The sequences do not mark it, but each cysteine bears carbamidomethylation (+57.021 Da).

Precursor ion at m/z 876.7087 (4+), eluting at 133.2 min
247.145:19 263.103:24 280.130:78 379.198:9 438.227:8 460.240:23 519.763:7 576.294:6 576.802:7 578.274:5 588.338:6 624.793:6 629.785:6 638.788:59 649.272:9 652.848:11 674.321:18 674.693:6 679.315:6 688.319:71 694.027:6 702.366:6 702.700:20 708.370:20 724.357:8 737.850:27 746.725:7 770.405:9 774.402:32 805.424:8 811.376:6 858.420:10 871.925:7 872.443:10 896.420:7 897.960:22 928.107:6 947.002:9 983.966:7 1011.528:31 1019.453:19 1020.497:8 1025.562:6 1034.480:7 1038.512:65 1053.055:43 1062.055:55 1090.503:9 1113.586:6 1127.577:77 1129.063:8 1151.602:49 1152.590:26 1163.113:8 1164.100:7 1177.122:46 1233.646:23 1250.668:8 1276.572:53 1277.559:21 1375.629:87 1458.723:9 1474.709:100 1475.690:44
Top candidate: IRQQIGAQEGGPFRAPSVETMVLYTGEKPSEK
Confidence in the match: strong
Modified residues: none; Monoisotopic mass: 3502.7879 Da; Mass error: +5.1 ppm; Share of listed intensity explained: 39%; Backbone bonds with an ion: 11 of 31; From protein: Large ribosomal subunit protein bL32m (Mrpl32, Q9DCI9); Residues: 136-167; Neutral mass: 3502.806 Da; Stretches of unproven order: I1-A15, P16-V18, G26-E27, P29-K32
Peak identities: 438.227 is y8++ | 460.240 is y4 | 519.763 is y9++ | 576.294 is y10++ | 588.338 is y5 | 674.693 is b19+++ | 708.370 is b20+++ | 774.402 is y7 | 805.424 is b15++ | 858.420 is y8-NH3 | 872.443 is precursor-NH3++++ | 947.002 is b18++ | 1011.528 is b19++ | 1020.497 is y9-H2O | 1038.512 is y9 | 1053.055 is b20-H2O++ | 1062.055 is b20++ | 1127.577 is b21++ | 1151.602 is y10 | 1177.122 is b22++ | 1233.646 is b23++ | 1250.668 is y11 | 1458.723 is b27++

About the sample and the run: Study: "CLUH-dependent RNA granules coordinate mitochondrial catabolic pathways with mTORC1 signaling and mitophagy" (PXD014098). Taxonomy: Mus musculus. Experimental condition: material: primary hepatocytes; genotype: liver-specific Cluh knockout. The peptides come from proteins digested with trypsin. Note that the data were acquired on Q Exactive with HCD fragmentation.